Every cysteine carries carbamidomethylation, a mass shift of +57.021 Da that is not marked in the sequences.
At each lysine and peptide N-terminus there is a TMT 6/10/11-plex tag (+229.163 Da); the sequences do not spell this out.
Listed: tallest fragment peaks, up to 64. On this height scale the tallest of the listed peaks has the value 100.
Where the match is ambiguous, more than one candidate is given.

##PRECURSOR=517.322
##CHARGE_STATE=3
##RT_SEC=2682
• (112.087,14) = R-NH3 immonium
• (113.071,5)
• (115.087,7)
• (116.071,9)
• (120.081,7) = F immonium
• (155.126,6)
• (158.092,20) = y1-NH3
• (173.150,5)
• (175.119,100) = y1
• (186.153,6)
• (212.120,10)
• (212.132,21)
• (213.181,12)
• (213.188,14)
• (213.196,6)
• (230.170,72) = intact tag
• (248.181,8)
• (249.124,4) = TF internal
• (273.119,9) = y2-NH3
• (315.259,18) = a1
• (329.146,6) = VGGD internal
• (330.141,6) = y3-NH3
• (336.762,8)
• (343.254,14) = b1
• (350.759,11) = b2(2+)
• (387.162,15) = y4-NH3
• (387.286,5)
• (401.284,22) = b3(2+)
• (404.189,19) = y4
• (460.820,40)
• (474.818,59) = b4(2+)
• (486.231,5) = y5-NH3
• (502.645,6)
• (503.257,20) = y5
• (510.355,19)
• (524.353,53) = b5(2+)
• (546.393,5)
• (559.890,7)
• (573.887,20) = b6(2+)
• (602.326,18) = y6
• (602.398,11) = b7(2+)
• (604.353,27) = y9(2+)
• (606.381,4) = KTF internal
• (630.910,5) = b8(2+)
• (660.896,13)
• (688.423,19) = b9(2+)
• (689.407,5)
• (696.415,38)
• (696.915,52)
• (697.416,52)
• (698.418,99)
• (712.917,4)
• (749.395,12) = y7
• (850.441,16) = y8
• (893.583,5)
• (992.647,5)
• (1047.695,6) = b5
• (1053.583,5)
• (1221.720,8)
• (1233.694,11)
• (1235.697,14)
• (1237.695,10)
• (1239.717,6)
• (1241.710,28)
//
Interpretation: IKTFVVGGDR - confident, 99%
Modified residues: only the fixed ones
Theoretical neutral mass: 1548.9394 Da
Matched intensity: 53%
Cleavages seen: 9 of 9
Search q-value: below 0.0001
Protein match: Allophycocyanin alpha chain (apcA, P06112)
Protein's organism: Synechococcus sp.
Measured neutral mass: 1548.944 Da
Stretches of unproven order: none

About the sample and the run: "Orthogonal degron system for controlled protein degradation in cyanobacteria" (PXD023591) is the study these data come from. This one is from Synechococcus elongatus PCC 7942 = FACHB-805. Experimental condition: strain: PCC 7942; method: TMT labelling, nanoLC-MS/MS Q Exactive HF-X, HCD DDA; mixed conditions: uninduced, 2 h induced, 4 h induced degron system (3 replicates each). The protease here was trypsin.